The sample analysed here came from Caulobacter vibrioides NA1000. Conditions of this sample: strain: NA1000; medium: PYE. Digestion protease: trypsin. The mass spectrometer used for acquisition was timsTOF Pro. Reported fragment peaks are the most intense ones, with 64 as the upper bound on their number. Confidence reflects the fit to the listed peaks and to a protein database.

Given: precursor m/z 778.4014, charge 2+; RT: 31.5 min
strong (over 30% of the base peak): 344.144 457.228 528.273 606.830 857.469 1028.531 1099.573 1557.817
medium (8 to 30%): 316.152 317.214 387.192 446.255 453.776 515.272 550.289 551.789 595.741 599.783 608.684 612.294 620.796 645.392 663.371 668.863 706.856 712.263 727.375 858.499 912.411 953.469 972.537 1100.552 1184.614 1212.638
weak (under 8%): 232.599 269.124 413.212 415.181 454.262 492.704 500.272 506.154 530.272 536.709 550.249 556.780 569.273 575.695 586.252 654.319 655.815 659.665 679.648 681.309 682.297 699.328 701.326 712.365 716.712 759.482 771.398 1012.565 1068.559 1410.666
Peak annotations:
* 317.21 = y3 +AVK
* 446.26 = y4 +E
* 645.39 = y6 +KA
* 857.47 = y8 +PD
* 1028.53 = y10 +GN
* 1099.57 = y11 +A
* 550.29 = y11++
* 1212.64 = y12 +I
* 606.83 = y12++
* 663.37 = y13++ +L
* 344.14 = b3 +DDL
* 457.23 = b4 +I
* 528.27 = b5 +A
* 699.33 = b7 +GN
* 655.82 = b13++
* 500.27 = y5-NH3
* 712.37 = y14-NH3++
* 681.31 = b7-H2O
* 682.30 = b7-NH3
* 316.15 = a3
* 269.12 = int GNP
* 612.29 = int PDKAEA
Suggested sequence: DDLIAGNPDKAEAVK (very strong, 99%)
Monoisotopic mass: 1554.7890 Da
Explained intensity: 50%
Cleavages seen: 9 of 14
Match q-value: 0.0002
Taxon: Caulobacter vibrioides
Precursor neutral mass: 1554.788 Da
Order not shown by the fragments: G6-N7, P8-D9, K10-A11, V14-K15